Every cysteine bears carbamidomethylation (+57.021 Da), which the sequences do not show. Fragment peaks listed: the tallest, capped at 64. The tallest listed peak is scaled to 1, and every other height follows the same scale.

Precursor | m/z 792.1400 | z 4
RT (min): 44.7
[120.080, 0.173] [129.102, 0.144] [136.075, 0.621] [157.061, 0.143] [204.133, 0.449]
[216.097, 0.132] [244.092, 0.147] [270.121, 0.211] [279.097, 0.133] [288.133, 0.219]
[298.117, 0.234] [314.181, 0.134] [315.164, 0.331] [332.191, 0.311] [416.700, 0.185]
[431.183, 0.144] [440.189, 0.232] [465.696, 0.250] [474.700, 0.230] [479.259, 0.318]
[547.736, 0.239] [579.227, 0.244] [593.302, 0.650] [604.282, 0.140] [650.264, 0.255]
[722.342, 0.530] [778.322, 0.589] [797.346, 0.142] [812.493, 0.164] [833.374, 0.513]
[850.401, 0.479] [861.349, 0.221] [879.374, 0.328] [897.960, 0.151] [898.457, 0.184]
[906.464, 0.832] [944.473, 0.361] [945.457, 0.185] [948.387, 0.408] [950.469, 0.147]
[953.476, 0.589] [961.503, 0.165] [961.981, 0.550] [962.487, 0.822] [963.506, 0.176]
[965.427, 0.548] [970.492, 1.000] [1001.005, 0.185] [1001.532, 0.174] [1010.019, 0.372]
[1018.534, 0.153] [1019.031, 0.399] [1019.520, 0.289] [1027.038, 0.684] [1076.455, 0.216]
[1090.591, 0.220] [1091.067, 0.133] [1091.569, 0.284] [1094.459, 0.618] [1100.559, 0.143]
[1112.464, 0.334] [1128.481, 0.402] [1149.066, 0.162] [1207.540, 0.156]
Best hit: KM[+15.9949]AQTNPTPGSLGPWKITIYDQENFQGK
Probability: 0.90
Modifications: oxidation on M2
Elemental formula: C141H217N37O44S
Share of listed intensity explained: 43%
Protein match: Beta-crystallin A3 (CRYBA1, P05813)
Location: 17-44
Taxon: Homo sapiens
Fragment matches:
[120.080, 0.173](Imm-F) [129.102, 0.144](y1-H2O) [136.075, 0.621](Imm-Y) [157.061, 0.143](?) [204.133, 0.449](y2)
[216.097, 0.132](internal TN) [244.092, 0.147](internal DQ) [270.121, 0.211](?) [279.097, 0.133](internal YD) [288.133, 0.219](?)
[298.117, 0.234](?) [314.181, 0.134](y3-H2O) [315.164, 0.331](y3-NH3) [332.191, 0.311](y3) [416.700, 0.185](y7-H2O^2+)
[431.183, 0.144](?) [440.189, 0.232](?) [465.696, 0.250](?) [474.700, 0.230](y8-NH3^2+) [479.259, 0.318](y4)
[547.736, 0.239](?) [579.227, 0.244](?) [593.302, 0.650](y5) [604.282, 0.140](?) [650.264, 0.255](?)
[722.342, 0.530](y6) [778.322, 0.589](?) [797.346, 0.142](?) [812.493, 0.164](?) [833.374, 0.513](y7-NH3)
[850.401, 0.479](y7) [861.349, 0.221](?) [879.374, 0.328](?) [897.960, 0.151](?) [898.457, 0.184](?)
[906.464, 0.832](?) [944.473, 0.361](?) [945.457, 0.185](b25^3+) [948.387, 0.408](?) [950.469, 0.147](?)
[953.476, 0.589](y16-H2O^2+) [961.503, 0.165](?) [961.981, 0.550](?) [962.487, 0.822](y16^2+) [963.506, 0.176](?)
[965.427, 0.548](y8) [970.492, 1.000](?) [1001.005, 0.185](?) [1001.532, 0.174](?) [1010.019, 0.372](y17-H2O^2+)
[1018.534, 0.153](?) [1019.031, 0.399](y17^2+) [1019.520, 0.289](?) [1027.038, 0.684](?) [1076.455, 0.216](?)
[1090.591, 0.220](?) [1091.067, 0.133](?) [1091.569, 0.284](?) [1094.459, 0.618](?) [1100.559, 0.143](?)
[1112.464, 0.334](?) [1128.481, 0.402](y9) [1149.066, 0.162](?) [1207.540, 0.156](?)

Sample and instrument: The sample material stems from Homo sapiens. Fragmentation = HCD.